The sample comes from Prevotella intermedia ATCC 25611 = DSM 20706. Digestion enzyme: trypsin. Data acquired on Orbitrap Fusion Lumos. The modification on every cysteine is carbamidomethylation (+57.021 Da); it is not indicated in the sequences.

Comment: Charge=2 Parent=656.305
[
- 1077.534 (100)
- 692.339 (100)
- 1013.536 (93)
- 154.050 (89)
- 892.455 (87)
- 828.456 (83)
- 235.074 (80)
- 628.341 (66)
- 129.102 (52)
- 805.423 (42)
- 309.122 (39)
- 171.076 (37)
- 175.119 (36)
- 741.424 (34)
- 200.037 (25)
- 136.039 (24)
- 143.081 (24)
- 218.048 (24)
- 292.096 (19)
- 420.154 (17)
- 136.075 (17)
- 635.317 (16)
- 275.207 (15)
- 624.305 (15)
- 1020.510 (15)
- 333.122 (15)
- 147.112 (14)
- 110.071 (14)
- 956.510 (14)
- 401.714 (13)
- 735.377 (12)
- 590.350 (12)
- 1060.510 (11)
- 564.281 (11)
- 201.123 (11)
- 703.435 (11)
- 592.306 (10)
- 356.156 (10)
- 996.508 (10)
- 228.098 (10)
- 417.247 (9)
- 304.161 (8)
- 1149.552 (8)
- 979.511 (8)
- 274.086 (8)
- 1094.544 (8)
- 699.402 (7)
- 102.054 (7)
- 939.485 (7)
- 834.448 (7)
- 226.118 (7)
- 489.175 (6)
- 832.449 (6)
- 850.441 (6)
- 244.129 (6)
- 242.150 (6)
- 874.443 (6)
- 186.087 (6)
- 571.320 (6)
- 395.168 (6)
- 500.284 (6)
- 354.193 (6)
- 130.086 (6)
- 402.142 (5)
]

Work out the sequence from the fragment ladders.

For the precursor at m/z 656.305 in charge state 2+, the neutral mass is 1310.595 Da.

The y ladder begins at 19.018 (water plus a proton) and is read from the C-terminus:
y1 175.119: +156.101 = R
y2 304.161: +129.042 = E
y3 417.247: +113.086 = L/I
y4 564.281: +147.034 = M(+15.99)
y5 635.317: +71.036 = A
y6 692.339: +57.022 = G
y7 805.423: +113.084 = L/I
y8 892.455: +87.032 = S
y9 1020.510: +128.055 = Q
y10 1077.534: +57.024 = G
From the final y ion to the full peptide (MH+): 234.07 = tentatively M(+15.99) + S, order unknown

From the N-terminus, the b series, with one proton (1.007) as its origin:
b2 235.074: +234.067 = tentatively M(+15.99) + S, order unknown
b3 292.096: +57.022 = G
b4 420.154: +128.058 = Q

Sequence with mass gaps: [234.067]GQSLGAM(ox)LER. L stands for leucine or isoleucine, which have the same mass.

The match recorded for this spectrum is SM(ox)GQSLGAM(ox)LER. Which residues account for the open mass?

234.067 = SM(ox) (calculated 234.067)
Total: 1310.596 Da calculated, 1310.595 Da from the precursor.

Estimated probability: 99%
Identified fragments: y1 at 175.119, y2 at 304.161, y3 at 417.247, y4 at 564.281, y5 at 635.317, y6 at 692.339, y7 at 805.423, y8 at 892.455, y9 at 1020.510, y10 at 1077.534, b2 at 235.074, b3 at 292.096, b4 at 420.154, y4-CH4SO at 500.284, y5-CH4SO at 571.320, y6-CH4SO at 628.341, y7-CH4SO at 741.424, y8-CH4SO at 828.456, y8-H2O at 874.443, y9-CH4SO at 956.510, y10-CH4SO at 1013.536, y10-NH3 at 1060.510, b2-CH4SO at 171.076, b3-CH4SO at 228.098, b3-H2O at 274.086, b4-CH4SO at 356.156, b4-H2O at 402.142, b5-H2O at 489.175, parent-CH4SO 2+ at 624.305, internal LGA at 242.150, internal M(ox)GQ at 333.122, immonium E at 102.054